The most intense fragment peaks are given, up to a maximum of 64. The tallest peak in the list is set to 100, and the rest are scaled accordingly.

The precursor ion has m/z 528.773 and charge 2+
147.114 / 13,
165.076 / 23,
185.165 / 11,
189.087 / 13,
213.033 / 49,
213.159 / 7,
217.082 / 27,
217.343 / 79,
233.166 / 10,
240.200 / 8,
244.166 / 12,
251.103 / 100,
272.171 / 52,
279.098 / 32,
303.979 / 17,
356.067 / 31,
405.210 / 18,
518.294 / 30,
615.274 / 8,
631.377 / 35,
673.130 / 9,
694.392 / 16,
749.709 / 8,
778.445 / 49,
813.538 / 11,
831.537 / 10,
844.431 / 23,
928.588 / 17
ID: DYFIINGSK - 0.99
Elemental formula: C49H73N11O15 | Calculated mass: 1055.5288 Da | Intensity explained: 39% | Bond coverage: 5 of 8 | Taxon: Danio rerio | Precursor neutral mass: 1055.531 Da | Stretches of unproven order: D1-Y2, N6-S8
Labelled peaks: 147.114 (y1); 405.210 (y4); 518.294 (y5); 631.377 (y6); 778.445 (y7); 279.098 (b2); 251.103 (a2)

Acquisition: Sample source (organism): Danio rerio. Experimental condition: material: photoreceptor outer segments (retina); genotype: bbs1 knockout; time: adult, 5 months; extract: sucrose gradient enriched outer segments. Digestion protease: trypsin. Setup: Q Exactive HF, HCD.